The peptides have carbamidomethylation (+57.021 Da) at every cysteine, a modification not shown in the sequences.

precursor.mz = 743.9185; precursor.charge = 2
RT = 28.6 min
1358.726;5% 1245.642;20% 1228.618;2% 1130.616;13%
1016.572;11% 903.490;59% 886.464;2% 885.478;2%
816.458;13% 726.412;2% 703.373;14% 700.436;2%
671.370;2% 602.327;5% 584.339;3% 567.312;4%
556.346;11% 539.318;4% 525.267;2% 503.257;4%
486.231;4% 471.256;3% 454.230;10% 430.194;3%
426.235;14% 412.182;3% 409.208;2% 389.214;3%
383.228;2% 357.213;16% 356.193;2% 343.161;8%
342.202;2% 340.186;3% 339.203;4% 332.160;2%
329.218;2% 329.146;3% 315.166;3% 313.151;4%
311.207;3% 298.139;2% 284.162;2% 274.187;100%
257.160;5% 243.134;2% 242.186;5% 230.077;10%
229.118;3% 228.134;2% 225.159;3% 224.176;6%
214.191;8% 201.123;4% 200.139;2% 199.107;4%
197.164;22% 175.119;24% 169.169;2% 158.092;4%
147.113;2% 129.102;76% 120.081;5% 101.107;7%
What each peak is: 175.119 [y1+] | 274.187 [y2+] | 389.214 [y3+] | 503.257 [y4+] | 602.327 [y5+] | 703.373 [y6+] | 816.458 [y7+] | 903.490 [y8+] | 1016.572 [y9+] | 1130.616 [y10+] | 1245.642 [y11+] | 1358.726 [y12+] | 242.186 [b2+] | 357.213 [b3+] | 471.256 [b4+] | 584.339 [b5+] | 671.370 [b6+] | 158.092 [y1-NH3+] | 257.160 [y2-NH3+] | 486.231 [y4-NH3+] | 885.478 [y8-H2O+] | 886.464 [y8-NH3+] | 1228.618 [y11-NH3+] | 224.176 [b2-H2O+] | 225.159 [b2-NH3+] | 339.203 [b3-H2O+] | 340.186 [b3-NH3+] | 454.230 [b4-NH3+] | 567.312 [b5-NH3+] | 101.107 [a1+] | 214.191 [a2+] | 329.218 [a3+] | 556.346 [a5+] | 200.139 [internal NI-CO] | 201.123 [internal IS] | 228.134 [internal NI] | 229.118 [internal ID] | 230.077 [internal DN] | 315.166 [internal NIS] | 329.146 [internal VND] | 343.161 [internal IDN] | 430.194 [internal DNIS]
Possible peptides: {"KIDNISLTVNDVR": 0.99}
Chemical formula: C63H111N19O22 | Explained intensity: 72% | Bond coverage: 12 of 12 | Taxon: Homo sapiens | Precursor neutral mass: 1485.822 Da | Order not shown by the fragments: none

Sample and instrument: The sample was taken from Homo sapiens. Experimental condition: clinical group: histologically normal; time: adult; material: platelets; extract: basic reversed-phase peptide fractionation; method: basic reversed-phase fractionation, LTQ Orbitrap Velos; fraction: 08. Enzyme: trypsin. The peptide ions were fragmented by HCD.